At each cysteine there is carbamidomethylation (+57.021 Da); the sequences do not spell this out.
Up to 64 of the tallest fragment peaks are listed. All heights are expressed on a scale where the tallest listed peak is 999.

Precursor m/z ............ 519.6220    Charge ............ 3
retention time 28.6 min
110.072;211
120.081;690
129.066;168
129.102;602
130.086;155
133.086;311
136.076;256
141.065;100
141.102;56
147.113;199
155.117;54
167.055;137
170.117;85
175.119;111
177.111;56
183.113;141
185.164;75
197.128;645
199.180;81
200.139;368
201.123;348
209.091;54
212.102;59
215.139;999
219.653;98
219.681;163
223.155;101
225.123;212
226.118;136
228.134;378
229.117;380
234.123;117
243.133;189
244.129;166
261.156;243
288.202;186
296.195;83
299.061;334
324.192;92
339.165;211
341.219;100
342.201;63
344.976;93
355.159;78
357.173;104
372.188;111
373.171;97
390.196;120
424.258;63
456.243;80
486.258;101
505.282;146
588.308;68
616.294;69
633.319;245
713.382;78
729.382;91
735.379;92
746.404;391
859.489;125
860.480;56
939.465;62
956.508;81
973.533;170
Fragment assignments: 129.102 = y1-H2O, 130.086 = y1-NH3, 147.113 = y1, 215.139 = a2, 225.123 = b2-H2O, 243.133 = b2, 244.129 = y2-NH3, 261.156 = y2, 324.192 = b3-H2O, 339.165 = int(EIN-H2O), 341.219 = int(INI), 342.201 = b3, 357.173 = int(EIN), 372.188 = y3-H2O, 373.171 = y3-NH3, 390.196 = y3, 456.243 = int(VEIN), 486.258 = int(LDKE), 616.294 = y5-NH3, 633.319 = y5, 729.382 = y6-NH3, 746.404 = y6, 859.489 = y7, 956.508 = y8-NH3, 973.533 = y8
Peptide: ELVEINILDKENK [secure]
PTMs: none
Calculated monoisotopic mass: 1555.8457 Da
Protein: Vesicle-fusing ATPase (PF3D7_0303000, O77313)
Position in protein: 78-90
Observed mass: 1555.844 Da
Residues the ladder does not order: E1-L2, E4-I5, D9-K10

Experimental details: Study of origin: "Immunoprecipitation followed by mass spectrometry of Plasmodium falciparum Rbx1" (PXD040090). Origin (species): Plasmodium falciparum 3D7. Sample details: genotype: episomal PfRbx1-myc expression; treatment: Myc-Trap immunoprecipitation; extract: anti-Myc immunoprecipitate eluate. Peptides were produced with trypsin as the protease. Fragmentation was carried out by HCD, with Q Exactive HF as the instrument.